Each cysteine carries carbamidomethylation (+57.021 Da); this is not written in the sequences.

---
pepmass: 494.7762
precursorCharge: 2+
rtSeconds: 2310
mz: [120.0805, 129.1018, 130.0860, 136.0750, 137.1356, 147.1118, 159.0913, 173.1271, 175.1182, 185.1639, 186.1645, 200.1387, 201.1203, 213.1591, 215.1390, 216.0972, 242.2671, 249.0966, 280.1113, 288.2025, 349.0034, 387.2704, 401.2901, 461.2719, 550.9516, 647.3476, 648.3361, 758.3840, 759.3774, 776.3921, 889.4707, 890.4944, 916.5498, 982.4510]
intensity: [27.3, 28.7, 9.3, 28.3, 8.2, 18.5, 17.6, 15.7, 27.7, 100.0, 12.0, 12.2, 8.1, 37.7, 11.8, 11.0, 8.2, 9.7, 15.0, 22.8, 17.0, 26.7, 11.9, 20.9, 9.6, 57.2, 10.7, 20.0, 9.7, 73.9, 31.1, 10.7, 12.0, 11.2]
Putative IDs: {"VLEWSNLK": "firm"}
Mods: none
Formula: C46H73N11O13
Mass error: -1.1 ppm
From protein: WD_REPEATS_REGION domain-containing protein (CELE_F49D11.10, A7DT40)
Organism: Caenorhabditis elegans
Order not fixed by the main ion series: S5-L7
Fragment annotation: 129.10 = y1-H2O; 130.09 = y1-NH3; 147.11 = y1; 159.09 = imm. W; 185.16 = a2; 213.16 = b2; 461.27 = y4; 647.35 = y5; 758.38 = y6-H2O; 776.39 = y6; 889.47 = y7

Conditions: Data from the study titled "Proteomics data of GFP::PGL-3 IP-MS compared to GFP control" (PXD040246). In terms of species, the sample is from Caenorhabditis elegans. Sample details: material: embryos; treatment: heat stress (26 °C); extract: GFP-Trap immunoprecipitation. enzyme=trypsin. Acquired on Orbitrap Exploris 480 with HCD.